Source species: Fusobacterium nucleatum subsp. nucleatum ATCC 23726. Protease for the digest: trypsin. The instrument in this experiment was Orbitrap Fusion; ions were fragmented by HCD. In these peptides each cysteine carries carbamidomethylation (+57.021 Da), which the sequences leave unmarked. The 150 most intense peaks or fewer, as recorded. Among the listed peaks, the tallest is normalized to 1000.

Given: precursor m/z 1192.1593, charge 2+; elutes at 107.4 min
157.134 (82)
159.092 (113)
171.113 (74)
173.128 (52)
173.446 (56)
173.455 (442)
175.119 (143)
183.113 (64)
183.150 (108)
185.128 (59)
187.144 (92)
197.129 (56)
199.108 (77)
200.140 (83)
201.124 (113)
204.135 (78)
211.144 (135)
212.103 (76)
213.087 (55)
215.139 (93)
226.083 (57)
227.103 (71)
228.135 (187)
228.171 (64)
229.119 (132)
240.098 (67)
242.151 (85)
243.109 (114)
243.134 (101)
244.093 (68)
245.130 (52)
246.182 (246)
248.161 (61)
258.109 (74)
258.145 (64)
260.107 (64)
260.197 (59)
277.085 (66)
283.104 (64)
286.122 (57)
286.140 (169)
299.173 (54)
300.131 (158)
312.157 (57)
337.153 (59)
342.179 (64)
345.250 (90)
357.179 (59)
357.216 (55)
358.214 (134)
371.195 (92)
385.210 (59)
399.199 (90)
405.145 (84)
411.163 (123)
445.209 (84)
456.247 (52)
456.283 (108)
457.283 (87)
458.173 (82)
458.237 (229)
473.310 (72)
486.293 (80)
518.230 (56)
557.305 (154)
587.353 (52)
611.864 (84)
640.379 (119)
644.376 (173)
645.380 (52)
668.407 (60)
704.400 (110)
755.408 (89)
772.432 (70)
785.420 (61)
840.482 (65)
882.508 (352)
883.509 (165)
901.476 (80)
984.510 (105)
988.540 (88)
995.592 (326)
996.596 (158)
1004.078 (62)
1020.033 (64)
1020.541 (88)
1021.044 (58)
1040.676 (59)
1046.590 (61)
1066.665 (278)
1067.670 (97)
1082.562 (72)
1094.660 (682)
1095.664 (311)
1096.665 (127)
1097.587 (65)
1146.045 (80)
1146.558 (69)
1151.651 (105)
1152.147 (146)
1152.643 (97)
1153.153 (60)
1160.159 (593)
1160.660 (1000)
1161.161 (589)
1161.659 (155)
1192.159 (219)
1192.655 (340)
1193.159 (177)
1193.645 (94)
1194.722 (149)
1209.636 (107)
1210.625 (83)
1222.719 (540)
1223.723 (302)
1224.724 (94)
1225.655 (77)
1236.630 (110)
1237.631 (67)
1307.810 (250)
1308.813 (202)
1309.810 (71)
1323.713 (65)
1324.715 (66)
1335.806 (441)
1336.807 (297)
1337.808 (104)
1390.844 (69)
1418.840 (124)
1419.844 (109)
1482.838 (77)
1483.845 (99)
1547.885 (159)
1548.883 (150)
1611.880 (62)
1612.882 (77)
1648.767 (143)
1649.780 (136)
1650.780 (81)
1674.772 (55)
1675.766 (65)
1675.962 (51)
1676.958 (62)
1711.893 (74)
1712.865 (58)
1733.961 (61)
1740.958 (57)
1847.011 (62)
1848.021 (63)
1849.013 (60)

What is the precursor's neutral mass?
2382.304 Da, which is the difference m/z − 1.00728 multiplied by 2.

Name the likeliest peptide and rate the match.
ALEGLRLELVQLM[+15.9949]EQGNQVVK, very strong, 98%

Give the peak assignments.
246.182,y2
345.250,y3
473.310,y4
587.353,y5
644.376,y6
772.432,y7
901.476,y8
185.128,b2
371.195,b4
640.379,b6
882.508,b8
995.592,b9
1094.660,b10
1222.719,b11
611.864,b11(2+)
1335.806,b12
668.407,b12(2+)
1482.838,b13
1611.880,b14
1020.033,b18(2+)
228.171,y2-18
456.283,y4-17
755.408,y7-17
984.510,y9-64
1225.655,y11-64
1418.840,b13-64
1547.885,b14-64
1847.011,b17-64
157.134,a2
1066.665,a10
1194.722,a11
1307.810,a12
1160.159,precursor-64(2+)
1192.159,precursor(2+)
300.131,int. QGN
342.179,int. NQV
399.199,int. GNQV
405.145,int. M[+15.9949]EQ
518.230,int. QLM[+15.9949]E
645.380,y6 13C
883.509,b8 13C
996.596,b9 13C
1020.541,b18(2+) 13C
1021.044,b18(2+) 13C2
1067.670,a10 13C
1095.664,b10 13C
1096.665,b10 13C2
1160.660,precursor-64(2+) 13C
1161.161,precursor-64(2+) 13C2
1161.659,precursor-64(2+) 13C3
1192.655,precursor(2+) 13C
1193.159,precursor(2+) 13C2
1223.723,b11 13C
1224.724,b11 13C2
1308.813,a12 13C
1309.810,a12 13C2
1336.807,b12 13C
1337.808,b12 13C2
1419.844,b13-64 13C
1483.845,b13 13C
1548.883,b14-64 13C
1612.882,b14 13C
1848.021,b17-64 13C
1849.013,b17-64 13C2